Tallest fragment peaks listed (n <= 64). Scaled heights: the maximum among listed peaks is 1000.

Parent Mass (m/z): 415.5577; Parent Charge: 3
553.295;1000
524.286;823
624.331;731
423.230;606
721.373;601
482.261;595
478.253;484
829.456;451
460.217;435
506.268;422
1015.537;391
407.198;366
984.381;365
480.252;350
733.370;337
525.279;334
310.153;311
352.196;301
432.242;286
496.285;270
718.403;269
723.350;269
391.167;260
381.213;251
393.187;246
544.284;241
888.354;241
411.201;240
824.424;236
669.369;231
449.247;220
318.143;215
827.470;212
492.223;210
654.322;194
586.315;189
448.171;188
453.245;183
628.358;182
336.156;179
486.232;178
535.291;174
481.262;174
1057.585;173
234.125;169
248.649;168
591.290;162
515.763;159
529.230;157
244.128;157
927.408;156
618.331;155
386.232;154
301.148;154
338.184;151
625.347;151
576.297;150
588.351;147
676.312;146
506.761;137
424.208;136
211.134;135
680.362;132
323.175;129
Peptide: ITHATPAATYAK - 0.50; else LTHATPAATYAK - 0.50
Fragment matches, taking the likeliest candidate:
- 244.128: internal AAT
- 318.143: internal ATY-H2O
- 336.156: internal ATY
- 352.196: b3
- 381.213: y3
- 423.230: b4
- 482.261: y4
- 496.285: a5
- 506.268: b5-H2O
- 506.761: y10-H2O²⁺
- 515.763: y10²⁺
- 524.286: b5
- 535.291: y5-H2O
- 553.295: y5
- 624.331: y6
- 721.373: y7

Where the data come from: Proteolytic enzyme: trypsin. The measurements were made on timsTOF Pro.